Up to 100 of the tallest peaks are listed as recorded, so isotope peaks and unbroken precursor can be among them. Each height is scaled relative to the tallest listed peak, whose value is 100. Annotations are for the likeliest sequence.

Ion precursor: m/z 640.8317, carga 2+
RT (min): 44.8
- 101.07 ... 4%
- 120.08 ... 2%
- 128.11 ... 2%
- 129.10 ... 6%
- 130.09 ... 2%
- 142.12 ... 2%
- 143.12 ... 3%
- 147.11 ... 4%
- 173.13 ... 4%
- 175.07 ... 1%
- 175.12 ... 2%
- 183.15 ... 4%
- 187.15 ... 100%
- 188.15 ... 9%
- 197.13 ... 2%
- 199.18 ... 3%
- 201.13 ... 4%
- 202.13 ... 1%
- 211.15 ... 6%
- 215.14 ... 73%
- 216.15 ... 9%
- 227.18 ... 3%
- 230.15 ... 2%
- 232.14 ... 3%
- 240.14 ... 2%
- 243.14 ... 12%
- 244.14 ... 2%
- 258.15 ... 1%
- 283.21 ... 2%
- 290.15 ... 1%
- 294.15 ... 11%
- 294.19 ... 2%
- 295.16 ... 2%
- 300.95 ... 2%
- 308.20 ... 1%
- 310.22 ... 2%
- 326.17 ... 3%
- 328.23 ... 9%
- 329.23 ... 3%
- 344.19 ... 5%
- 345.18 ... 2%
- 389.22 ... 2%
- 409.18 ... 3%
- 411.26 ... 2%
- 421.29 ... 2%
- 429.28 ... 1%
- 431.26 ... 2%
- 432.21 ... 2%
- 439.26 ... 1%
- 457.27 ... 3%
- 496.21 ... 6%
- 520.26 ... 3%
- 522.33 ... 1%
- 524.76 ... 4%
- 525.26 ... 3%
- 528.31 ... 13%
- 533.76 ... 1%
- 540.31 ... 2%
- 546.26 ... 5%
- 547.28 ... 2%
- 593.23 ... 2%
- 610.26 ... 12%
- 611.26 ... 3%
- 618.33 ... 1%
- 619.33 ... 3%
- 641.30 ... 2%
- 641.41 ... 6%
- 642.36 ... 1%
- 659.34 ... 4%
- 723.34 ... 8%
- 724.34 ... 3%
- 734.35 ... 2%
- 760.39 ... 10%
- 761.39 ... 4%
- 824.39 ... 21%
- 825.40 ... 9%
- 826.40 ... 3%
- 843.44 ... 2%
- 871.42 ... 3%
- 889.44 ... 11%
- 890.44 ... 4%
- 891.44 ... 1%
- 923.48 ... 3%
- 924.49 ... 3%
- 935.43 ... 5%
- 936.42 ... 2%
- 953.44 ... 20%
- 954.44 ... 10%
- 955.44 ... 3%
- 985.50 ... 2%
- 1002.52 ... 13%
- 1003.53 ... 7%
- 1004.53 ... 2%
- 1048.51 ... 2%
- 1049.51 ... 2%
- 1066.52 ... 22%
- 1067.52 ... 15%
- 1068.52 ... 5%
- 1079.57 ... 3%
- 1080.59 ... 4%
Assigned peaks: y1-H2O (129.10); y1-NH3 (130.09); y1 (147.11); a2 (187.15); a2 13C (188.15); b2-H2O (197.13); int LL-CO (199.18); b2 (215.14); b2 13C (216.15); int LL (227.18); y2-CH4SO (230.15); int LE (243.14); int LE 13C (244.14); y2 (294.15); y2 13C (295.16); b3-H2O (310.22); int LET-H2O (326.17); b3 (328.23); b3 13C (329.23); int LET (344.19); y3-CH4SO (345.18); y3 (409.18); a4 (429.28); y4-CH4SO (432.21); b4-H2O (439.26); b4 (457.27); y4 (496.21); y9-H2O²⁺ (524.76); y9-H2O²⁺ 13C (525.26); y9²⁺ (533.76); b5-H2O (540.31); y5-CH4SO (546.26); y5-NH3 (593.23); y5 (610.26); y5 13C (611.26); y6-CH4SO (659.34); y6 (723.34); y6 13C (724.34); y7-CH4SO (760.39); y7-CH4SO 13C (761.39); y7 (824.39); y7 13C (825.40); y7 13C2 (826.40); y8-CH4SO (889.44); y8-CH4SO 13C (890.44); y8-CH4SO 13C2 (891.44); y8-H2O (935.43); y8-H2O 13C (936.42); y8 (953.44); y8 13C (954.44); y8 13C2 (955.44); y9-CH4SO (1002.52); y9-CH4SO 13C (1003.53); y9-CH4SO 13C2 (1004.53); y9-H2O (1048.51); y9-H2O 13C (1049.51); y9 (1066.52); y9 13C (1067.52); y9 13C2 (1068.52)
What it could be:
  TLLETLNSDM[Oxidation]K [confident]
Molecular formula: C53H93N13O21S
Theoretical neutral mass: 1279.6330 Da
Mass error: +12.4 ppm
Intensity explained: 82%
Measured neutral mass: 1279.649 Da
Residues whose order the peaks leave open: T1-L2

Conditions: Experimental condition: material: bacterial cells; medium: meat simulation medium; time: exponential growth phase. Protease for the digest: trypsin. Instrument used: Q Exactive HF-X. Fragmentation used: HCD.